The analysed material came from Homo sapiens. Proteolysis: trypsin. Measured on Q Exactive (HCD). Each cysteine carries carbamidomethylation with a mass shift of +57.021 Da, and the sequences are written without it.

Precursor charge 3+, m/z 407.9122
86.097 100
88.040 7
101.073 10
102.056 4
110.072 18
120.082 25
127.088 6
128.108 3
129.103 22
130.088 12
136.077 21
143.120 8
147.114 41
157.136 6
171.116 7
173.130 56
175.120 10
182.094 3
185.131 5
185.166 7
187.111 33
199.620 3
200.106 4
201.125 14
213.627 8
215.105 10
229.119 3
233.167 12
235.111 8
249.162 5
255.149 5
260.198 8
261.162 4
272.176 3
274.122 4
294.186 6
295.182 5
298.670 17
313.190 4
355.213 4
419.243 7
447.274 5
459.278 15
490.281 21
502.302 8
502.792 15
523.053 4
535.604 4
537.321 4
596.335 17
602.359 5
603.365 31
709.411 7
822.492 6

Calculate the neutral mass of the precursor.
1220.715 Da, i.e. (m/z − 1.00728) × 3.

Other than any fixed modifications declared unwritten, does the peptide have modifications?
Modifications to report: none.

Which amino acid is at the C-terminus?
Arginine (R)

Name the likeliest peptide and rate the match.
SIQALIHGLNR
How sure: 99%
Next best: none

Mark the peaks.
86.097 immonium L/I | 101.073 immonium Q | 110.072 immonium H | 173.130 a2 | 175.120 y1 | 201.125 b2 | 298.670 y5++ | 313.190 int. IQA | 355.213 y6++ | 447.274 y8++ | 459.278 y4 | 502.792 y9-NH3++ | 596.335 y5 | 709.411 y6 | 822.492 y7